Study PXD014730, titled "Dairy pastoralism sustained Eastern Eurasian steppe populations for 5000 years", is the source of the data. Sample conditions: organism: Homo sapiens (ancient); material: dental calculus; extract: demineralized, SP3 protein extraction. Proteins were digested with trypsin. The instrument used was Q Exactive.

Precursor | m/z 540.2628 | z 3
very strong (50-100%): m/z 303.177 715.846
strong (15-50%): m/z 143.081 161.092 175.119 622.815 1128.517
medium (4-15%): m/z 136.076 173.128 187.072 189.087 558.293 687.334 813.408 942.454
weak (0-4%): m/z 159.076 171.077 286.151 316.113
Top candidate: STGEQ[+0.9840]IVREAEDQR (very likely, 90%)
Mods: deamidation on Q5; Formula: C64H107N21O28; Calculated mass: 1617.7594 Da
Peak assignments:
- 303.177: y2
- 715.846: y12++
- 161.092: a2
- 175.119: y1
- 622.815: y10++
- 189.087: b2
- 558.293: y9++
- 187.072: int. GE
- 687.334: y11++
- 171.077: b2-H2O
- 286.151: y2-NH3
- 159.076: int. TG
- 316.113: int. GEQ[+0.9840]